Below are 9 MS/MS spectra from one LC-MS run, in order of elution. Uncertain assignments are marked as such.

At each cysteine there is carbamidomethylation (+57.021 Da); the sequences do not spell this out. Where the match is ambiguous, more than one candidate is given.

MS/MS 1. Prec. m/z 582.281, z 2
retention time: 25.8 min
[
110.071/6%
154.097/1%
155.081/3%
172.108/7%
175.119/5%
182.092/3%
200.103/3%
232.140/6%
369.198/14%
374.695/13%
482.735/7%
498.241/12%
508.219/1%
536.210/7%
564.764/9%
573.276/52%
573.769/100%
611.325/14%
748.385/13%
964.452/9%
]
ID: QAESHLEHGR
Match probability: 0.65
Alternative assignments: QASEHLEHGR 0.25
Identified fragments for the first candidate:
110.07	imm. H
172.11	a2
175.12	y1
182.09	b2-H2O
200.10	b2
232.14	y2
369.20	y3
374.70	y6++
482.74	y8++
498.24	y4
536.21	b5-NH3
573.28	parent-H2O++
573.77	parent-NH3++
611.33	y5
748.39	y6
964.45	y8

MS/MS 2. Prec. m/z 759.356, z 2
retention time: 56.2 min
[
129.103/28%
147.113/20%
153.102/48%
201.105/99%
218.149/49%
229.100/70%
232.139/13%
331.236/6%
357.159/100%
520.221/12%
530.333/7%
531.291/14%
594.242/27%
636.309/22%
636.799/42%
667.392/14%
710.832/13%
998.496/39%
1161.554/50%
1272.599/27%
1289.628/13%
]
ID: PMQYSEDHAQIAK
Match probability: 0.99
Molecular formula: C65H100N18O22S
Calculated mass: 1516.6980 Da
Identified fragments:
129.10	y1-H2O
147.11	y1
201.11	a2
218.15	y2
229.10	b2
331.24	y3
357.16	b3
520.22	b4
530.33	y5
594.24	b10++
636.31	y11-H2O++
636.80	y11-NH3++
667.39	y6
710.83	y12++
998.50	y9
1161.55	y10
1272.60	y11-NH3
1289.63	y11

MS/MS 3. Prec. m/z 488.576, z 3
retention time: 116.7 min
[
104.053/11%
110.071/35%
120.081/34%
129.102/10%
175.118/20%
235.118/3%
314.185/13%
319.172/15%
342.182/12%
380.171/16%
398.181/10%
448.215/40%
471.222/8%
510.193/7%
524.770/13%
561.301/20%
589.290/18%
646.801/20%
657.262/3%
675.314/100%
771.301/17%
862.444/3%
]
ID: LGDEMRENPFVR selected as M+1
Match probability: 0.90
Molecular formula: C62H99N19O20S
Calculated mass: 1461.7034 Da
Identified fragments:
104.05	imm. M
120.08	imm. F
175.12	y1
524.77	y8++
589.29	y9++
646.80	y10++
675.31	y11++

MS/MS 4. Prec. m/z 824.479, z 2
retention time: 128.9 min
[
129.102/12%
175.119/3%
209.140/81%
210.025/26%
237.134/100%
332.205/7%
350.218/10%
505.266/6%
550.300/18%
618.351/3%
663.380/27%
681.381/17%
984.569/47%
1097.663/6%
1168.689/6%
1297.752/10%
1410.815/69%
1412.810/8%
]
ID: HVIEALPLGVIKDDK selected as M+1
Match probability: 0.99
Molecular formula: C75H127N19O22
Calculated mass: 1645.9403 Da
Identified fragments:
129.10	y1-H2O
209.14	a2
237.13	b2
332.21	b3-H2O
350.22	b3
505.27	y4
550.30	b5
618.35	y5
663.38	b6
984.57	y9
1097.66	y10
1168.69	y11
1297.75	y12
1410.82	y13

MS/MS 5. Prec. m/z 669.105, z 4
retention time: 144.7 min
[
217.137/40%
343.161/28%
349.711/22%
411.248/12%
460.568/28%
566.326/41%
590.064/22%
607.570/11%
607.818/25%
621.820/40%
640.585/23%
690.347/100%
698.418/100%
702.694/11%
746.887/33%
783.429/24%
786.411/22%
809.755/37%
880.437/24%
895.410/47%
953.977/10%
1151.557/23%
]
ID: IMAHLAKDEGLLHAFRNDLDVHR selected as M+2
Match probability: 0.90
Molecular formula: C117H187N37O33S
Calculated mass: 2670.3813 Da
Identified fragments:
217.14	a2
343.16	internal NDL
411.25	y3
460.57	y11+++
607.57	y21++++
607.82	y21++++ iso1
621.82	y10++
690.35	y11++
702.69	y18+++
746.89	y12++
809.76	y21+++
953.98	y16++

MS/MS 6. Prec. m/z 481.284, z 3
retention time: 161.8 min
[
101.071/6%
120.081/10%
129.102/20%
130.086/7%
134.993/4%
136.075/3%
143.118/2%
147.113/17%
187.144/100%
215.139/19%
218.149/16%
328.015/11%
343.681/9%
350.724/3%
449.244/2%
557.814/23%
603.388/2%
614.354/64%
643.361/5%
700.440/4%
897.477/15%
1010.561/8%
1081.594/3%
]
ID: TLLADRIEQAIAK
Match probability: 0.85
Molecular formula: C63H112N18O20
Calculated mass: 1440.8300 Da
Identified fragments:
101.07	imm. Q
129.10	y1-H2O
130.09	y1-NH3
147.11	y1
187.14	a2
215.14	b2
218.15	y2
557.81	y10++
614.35	y11++

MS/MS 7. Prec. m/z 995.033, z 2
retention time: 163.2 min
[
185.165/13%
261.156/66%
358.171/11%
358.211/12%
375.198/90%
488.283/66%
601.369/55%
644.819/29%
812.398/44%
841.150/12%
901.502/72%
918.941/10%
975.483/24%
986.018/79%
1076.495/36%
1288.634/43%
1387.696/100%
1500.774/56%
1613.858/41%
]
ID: ADGSIIRFDGNAAVLLNNK selected as M+1
Match probability: 0.90
Molecular formula: C86H142N26O28
Calculated mass: 1987.0487 Da
Identified fragments:
261.16	y2
358.17	y3-NH3
375.20	y3
488.28	y4
601.37	y5
644.82	b13++
901.50	y17++
975.48	b9
986.02	parent-NH3++
1288.63	b13
1387.70	b14
1500.77	b15
1613.86	b16

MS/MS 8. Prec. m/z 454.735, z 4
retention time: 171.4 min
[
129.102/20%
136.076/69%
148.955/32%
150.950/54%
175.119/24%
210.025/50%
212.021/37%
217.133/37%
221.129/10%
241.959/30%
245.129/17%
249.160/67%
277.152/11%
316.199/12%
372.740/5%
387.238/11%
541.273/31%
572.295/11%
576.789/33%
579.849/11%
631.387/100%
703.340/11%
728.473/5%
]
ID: TFAPFVAGIAHMHYPR selected as M+1
Match probability: 0.90
Molecular formula: C86H123N23O19S
Calculated mass: 1813.9086 Da
Identified fragments:
136.08	imm. Y
175.12	y1
221.13	a2
541.27	y9++
572.30	y4
576.79	y10++
703.34	y5

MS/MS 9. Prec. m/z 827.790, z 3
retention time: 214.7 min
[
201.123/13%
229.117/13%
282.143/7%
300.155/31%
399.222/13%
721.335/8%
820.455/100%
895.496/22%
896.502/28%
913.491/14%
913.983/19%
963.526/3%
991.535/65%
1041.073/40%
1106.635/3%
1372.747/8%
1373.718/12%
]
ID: EVAVVGVADPQWGERPFALLVAR selected as M+2
Match probability: 0.90
Molecular formula: C114H179N31O31
Calculated mass: 2478.3383 Da
Identified fragments:
201.12	a2
229.12	b2
282.14	b3-H2O
300.16	b3
399.22	b4
820.46	y14++
913.49	y16++
991.54	y18++
1041.07	y19++

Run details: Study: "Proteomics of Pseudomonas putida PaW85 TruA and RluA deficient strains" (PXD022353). In terms of species, the sample is from Pseudomonas putida KT2440. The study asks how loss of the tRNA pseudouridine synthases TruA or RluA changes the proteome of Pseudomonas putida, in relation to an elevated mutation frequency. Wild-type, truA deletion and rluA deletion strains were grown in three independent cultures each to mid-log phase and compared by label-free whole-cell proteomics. The sample: strain: PaW85 (KT2440 isogenic); material: whole cells; genotype: wild type; medium: M9 glucose + casamino acids; time: mid-log phase. The digesting enzyme was trypsin. Acquisition instrument: LTQ Orbitrap XL.